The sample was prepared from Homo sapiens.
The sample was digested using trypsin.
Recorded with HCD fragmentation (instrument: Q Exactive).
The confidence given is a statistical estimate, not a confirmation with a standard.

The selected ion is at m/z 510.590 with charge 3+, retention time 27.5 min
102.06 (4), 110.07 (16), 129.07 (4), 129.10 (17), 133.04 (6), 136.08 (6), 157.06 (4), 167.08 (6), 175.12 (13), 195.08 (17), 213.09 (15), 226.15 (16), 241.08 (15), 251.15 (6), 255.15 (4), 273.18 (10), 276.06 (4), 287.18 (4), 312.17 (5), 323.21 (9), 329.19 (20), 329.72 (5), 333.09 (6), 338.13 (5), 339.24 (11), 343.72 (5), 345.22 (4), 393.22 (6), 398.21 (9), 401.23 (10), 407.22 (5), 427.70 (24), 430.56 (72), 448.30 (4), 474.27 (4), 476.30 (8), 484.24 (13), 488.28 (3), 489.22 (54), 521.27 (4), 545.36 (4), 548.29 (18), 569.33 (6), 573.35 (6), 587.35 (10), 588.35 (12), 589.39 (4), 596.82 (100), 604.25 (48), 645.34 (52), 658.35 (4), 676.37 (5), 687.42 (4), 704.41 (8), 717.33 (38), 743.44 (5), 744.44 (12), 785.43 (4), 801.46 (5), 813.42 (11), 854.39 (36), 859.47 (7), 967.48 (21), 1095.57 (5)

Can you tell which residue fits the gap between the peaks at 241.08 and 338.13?
Here the gap is 97.05, a match for proline (P) with its residue mass of 97.05.

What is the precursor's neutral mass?
Using (m/z − 1.00728) × 3, the mass is 1528.748 Da.

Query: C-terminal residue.
The residue is arginine (R).

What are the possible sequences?
* (pyro)-QEPPKIHLDC(cam)PGR (prob. 0.99)

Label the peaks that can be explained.
y1: 175.12
y3: 329.19
y4: 489.22
y5: 604.25
y6: 717.33
y7: 854.39
y7++: 427.70
y8: 967.48
y8++: 484.24
y9: 1095.57
y9++: 548.29
y10++: 596.82
y11++: 645.34
y11+++: 430.56
b2: 241.08
b3: 338.13
b6: 676.37
b7: 813.42
b7++: 407.22
b9++: 521.27
y3-NH3: 312.17
b6-H2O: 658.35
b7-H2O++: 398.21
a2: 213.09
a7: 785.43
PK internal: 226.15
IH internal: 251.15
DC(cam) internal: 276.06
PPK internal: 323.21
PKI internal: 339.24
PKIH internal: 476.30
PPKIH internal: 573.35
PKIHLD internal: 704.41
imm. E: 102.06
imm. H: 110.07
imm. C(cam): 133.04